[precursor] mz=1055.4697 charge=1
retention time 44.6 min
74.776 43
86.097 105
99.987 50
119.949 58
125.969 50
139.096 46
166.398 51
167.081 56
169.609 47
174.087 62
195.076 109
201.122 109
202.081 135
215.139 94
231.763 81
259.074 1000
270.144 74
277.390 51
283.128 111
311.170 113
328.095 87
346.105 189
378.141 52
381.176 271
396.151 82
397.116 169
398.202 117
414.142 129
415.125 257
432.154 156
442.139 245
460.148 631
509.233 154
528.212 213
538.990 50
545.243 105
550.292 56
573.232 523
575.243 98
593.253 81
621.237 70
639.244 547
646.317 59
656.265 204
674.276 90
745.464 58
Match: [-17.0265]-QM[+15.9949]SNITVTY
Reliability: 99%
Error: -1.6 ppm; Matched intensity: 56%; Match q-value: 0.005; Source protein: Small nuclear ribonucleoprotein Sm D3 (SNRPD3, P62318); Neutral mass: 1054.462 Da; Residues the ladder does not order: Q1-M2, T8-Y9
Assignments: {"imm. L/I": 86.10, "int. SN-CO": 174.09, "b2-CH4SO": 195.08, "int. TV": 201.12, "int. SN": 202.08, "int. IT": 215.14, "b2": 259.07, "y2": 283.13, "b3": 346.11, "b4-CH4SO": 396.15, "a4": 432.15, "b4-H2O": 442.14, "b4": 460.15, "b5-CH4SO": 509.23, "b5": 573.23, "b6-H2O": 656.27, "b6": 674.28}

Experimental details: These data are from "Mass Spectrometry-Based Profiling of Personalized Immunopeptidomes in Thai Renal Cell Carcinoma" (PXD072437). The sample was sourced from Homo sapiens. The sample: material: kidney tumour tissue; clinical group: renal cell carcinoma; extract: HLA class I immunopeptides (W6/32 immunoprecipitation); fraction: 3. Digestion enzyme: none used. Data were collected on Q Exactive HF.